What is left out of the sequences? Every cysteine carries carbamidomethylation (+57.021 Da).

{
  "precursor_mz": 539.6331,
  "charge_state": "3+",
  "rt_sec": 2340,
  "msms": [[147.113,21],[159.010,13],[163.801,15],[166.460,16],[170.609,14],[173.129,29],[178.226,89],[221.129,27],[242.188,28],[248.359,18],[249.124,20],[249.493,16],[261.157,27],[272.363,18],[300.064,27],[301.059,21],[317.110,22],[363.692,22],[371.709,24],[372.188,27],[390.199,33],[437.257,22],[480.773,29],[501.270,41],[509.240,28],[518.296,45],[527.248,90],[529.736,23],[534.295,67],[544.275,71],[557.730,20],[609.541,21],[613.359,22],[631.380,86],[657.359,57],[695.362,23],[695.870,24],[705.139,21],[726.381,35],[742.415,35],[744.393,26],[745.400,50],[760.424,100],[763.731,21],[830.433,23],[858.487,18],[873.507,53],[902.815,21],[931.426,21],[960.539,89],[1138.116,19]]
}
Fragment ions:
mz,ion
147.113,y1
242.188,int(LK)
261.157,y2
317.110,int(DSN)
363.692,b7-H2O++
371.709,y6-H2O++
372.188,y3-H2O
390.199,y3
437.257,y7++
480.773,y8++
501.270,y4-NH3
518.296,y4
527.248,b5-NH3
544.275,b5
631.380,y5
657.359,b6
695.362,y12++
695.870,y12++ M+1
726.381,b7-H2O
742.415,y6-H2O
744.393,b7
760.424,y6
873.507,y7
960.539,y8
Proposed peptide: KVDSNISLELKENK - 0.99
PTMs: none | Formula: C69H121N19O25 | Calculated mass: 1615.8781 Da | Error: -0.4 ppm | Share of listed intensity explained: 60% | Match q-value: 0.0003 | From protein: LCCL domain-containing protein, putative (PBANKA_0204500, A0A509AF04) | Order not shown by the fragments: K1-V2, D3-N5

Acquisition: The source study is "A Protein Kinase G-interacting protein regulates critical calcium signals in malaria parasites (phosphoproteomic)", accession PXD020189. The sample comes from Plasmodium berghei ANKA. Conditions of this sample: strain: ANKA. Proteins were subjected to digestion with trypsin. Instrument = Orbitrap Fusion Lumos.